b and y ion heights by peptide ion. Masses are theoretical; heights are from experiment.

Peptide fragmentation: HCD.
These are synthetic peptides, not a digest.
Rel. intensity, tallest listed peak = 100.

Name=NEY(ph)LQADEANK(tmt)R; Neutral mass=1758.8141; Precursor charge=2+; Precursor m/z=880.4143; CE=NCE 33
* 487.122 : 100 "b3"
* 846.500 : 96 "y5"
* 758.872 : 75 "y10²⁺"
* 244.093 : 63 "b2"
* 1032.564 : 63 "y7"
* 175.119 : 49 "y1"
* 1160.622 : 45 "y8"
* 961.526 : 42 "y6"
* 580.815 : 39 "y8²⁺"
* 600.207 : 38 "b4"
* 637.357 : 38 "y9²⁺"
* 823.393 : 38 "y11²⁺"
* 516.785 : 35 "y7²⁺"
* 717.457 : 35 "y4"
* 1585.710 : 25 "b11"
* 728.265 : 23 "b5"
* 914.329 : 20 "b7"
* 1273.706 : 20 "y9"
* 481.267 : 18 "y6²⁺"
* 646.420 : 18 "y3"
* 532.377 : 17 "y2"
* 799.302 : 10 "b6"

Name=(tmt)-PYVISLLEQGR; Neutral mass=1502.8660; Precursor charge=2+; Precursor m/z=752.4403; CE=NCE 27
* 360.199 : 100 "y3"
* 589.355 : 56 "b3"
* 702.439 : 40 "b4"
* 1144.682 : 35 "b8"
* 490.286 : 34 "b2"
* 915.526 : 34 "y8"
* 802.442 : 33 "y7"
* 175.119 : 25 "y1"
* 1015.639 : 21 "b7"
* 789.471 : 19 "b5"
* 902.555 : 17 "b6"
* 489.242 : 12 "y4"
* 602.326 : 11 "y5"
* 1014.594 : 11 "y9"
* 715.410 : 9 "y6"
* 1177.658 : 8 "y10"
* 232.140 : 7 "y2"
* 1272.740 : 5 "b9"
* 327.223 : 3 "b1"

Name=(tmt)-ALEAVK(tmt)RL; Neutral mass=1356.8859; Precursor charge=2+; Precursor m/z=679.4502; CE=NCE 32
* 613.903 : 100 "b7²⁺"
* 301.207 : 32 "b1"
* 543.334 : 29 "b3"
* 815.566 : 22 "y5"
* 408.287 : 19 "y5²⁺"
* 414.291 : 19 "b2"
* 1057.693 : 15 "y7"
* 944.609 : 12 "y6"
* 529.350 : 7 "y7²⁺"
* 645.461 : 7 "y3"
* 288.203 : 5 "y2"
* 535.852 : 5 "b6²⁺"
* 713.440 : 5 "b5"
* 744.529 : 3 "y4"
* 472.808 : 2 "y6²⁺"
* 1070.697 : 2 "b6"

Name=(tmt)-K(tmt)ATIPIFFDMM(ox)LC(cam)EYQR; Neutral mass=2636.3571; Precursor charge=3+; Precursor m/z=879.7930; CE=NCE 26
* 436.802 : 100 "b4²⁺"
* 541.871 : 68 "b6²⁺"
* 380.260 : 60 "b3²⁺"
* 746.452 : 47 "b9²⁺"
* 872.597 : 41 "b4"
* 615.405 : 38 "b7²⁺"
* 485.328 : 21 "b5²⁺"
* 759.513 : 20 "b3"
* 755.314 : 19 "y5"
* 868.398 : 18 "y6"
* 466.241 : 12 "y3"
* 175.119 : 11 "y1"
* 1261.501 : 10 "y9"
* 688.939 : 9 "b8²⁺"
* 811.973 : 9 "b10²⁺"
* 1082.734 : 9 "b6"
* 1408.569 : 9 "y10"
* 1015.434 : 8 "y7"
* 1146.474 : 8 "y8"
* 595.283 : 7 "y4"
* 329.736 : 6 "b2²⁺"
* 1555.638 : 6 "y11"
* 587.428 : 5 "b1"
* 885.490 : 5 "b11²⁺"
* 1229.802 : 5 "b7"
* 303.178 : 4 "y2"
* 658.465 : 4 "b2"
* 294.218 : 3 "b1²⁺"
* 883.391 : 2 "y13²⁺"
* 942.032 : 2 "b12²⁺"
* 573.741 : 1 "y8²⁺"
* 704.788 : 1 "y10²⁺"
* 1376.871 : 1 "b8"
* 1668.722 : 1 "y12"

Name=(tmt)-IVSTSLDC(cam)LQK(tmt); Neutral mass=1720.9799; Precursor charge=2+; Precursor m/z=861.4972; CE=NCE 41
* 343.254 : 100 "b1"
* 376.276 : 46 "y1"
* 442.323 : 45 "b2"
* 945.545 : 28 "b7"
* 504.334 : 25 "y2"
* 777.449 : 25 "y4"
* 529.355 : 22 "b3"
* 717.434 : 18 "b5"
* 630.402 : 14 "b4"
* 617.418 : 11 "y3"
* 892.476 : 10 "y5"
* 1105.576 : 9 "b8"
* 830.518 : 6 "b6"
* 1092.592 : 6 "y7"
* 1280.672 : 6 "y9"
* 1005.560 : 5 "y6"
* 1379.740 : 5 "y10"
* 1193.640 : 4 "y8"
* 1218.660 : 3 "b9"
* 1346.719 : 1 "b10"

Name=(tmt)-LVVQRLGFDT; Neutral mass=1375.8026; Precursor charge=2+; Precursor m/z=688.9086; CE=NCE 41
* 442.323 : 100 "b2"
* 541.391 : 84 "b3"
* 343.254 : 78 "b1"
* 629.379 : 63 "b9²⁺"
* 669.450 : 36 "b4"
* 1034.563 : 30 "y9"
* 935.495 : 21 "y8"
* 413.279 : 18 "b5²⁺"
* 235.092 : 9 "y2"
* 498.332 : 9 "b7²⁺"
* 571.866 : 8 "b8²⁺"
* 836.426 : 8 "y7"
* 708.367 : 7 "y6"
* 120.066 : 6 "y1"
* 469.821 : 3 "b6²⁺"
* 552.266 : 2 "y5"

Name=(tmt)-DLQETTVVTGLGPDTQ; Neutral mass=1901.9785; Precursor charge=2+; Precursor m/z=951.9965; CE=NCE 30
* 517.225 : 100 "y5"
* 1115.615 : 77 "b8"
* 1016.546 : 72 "b7"
* 460.204 : 62 "y4"
* 1386.768 : 46 "b11"
* 917.478 : 33 "b6"
* 1216.662 : 32 "b9"
* 248.124 : 28 "y2"
* 1273.684 : 28 "b10"
* 1443.789 : 25 "b12"
* 687.331 : 21 "y7"
* 788.378 : 20 "y8"
* 630.309 : 15 "y6"
* 715.382 : 15 "b4"
* 816.430 : 15 "b5"
* 147.076 : 12 "y1"
* 586.340 : 9 "b3"
* 345.197 : 8 "b1"
* 887.447 : 8 "y9"
* 458.281 : 5 "b2"
* 363.151 : 2 "y3"

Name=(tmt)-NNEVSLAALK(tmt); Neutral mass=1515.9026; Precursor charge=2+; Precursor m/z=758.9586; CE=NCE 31
* 376.276 : 100 "y1"
* 587.299 : 88 "b3"
* 831.550 : 88 "y6"
* 686.367 : 76 "b4"
* 560.397 : 72 "y3"
* 631.434 : 71 "y4"
* 957.520 : 63 "b7"
* 1028.557 : 62 "b8"
* 930.619 : 58 "y7"
* 1141.641 : 55 "b9"
* 489.360 : 54 "y2"
* 886.483 : 50 "b6"
* 773.399 : 45 "b5"
* 344.213 : 37 "b1"
* 744.518 : 29 "y5"
* 1173.704 : 29 "y9"
* 458.256 : 24 "b2"
* 1059.661 : 22 "y8"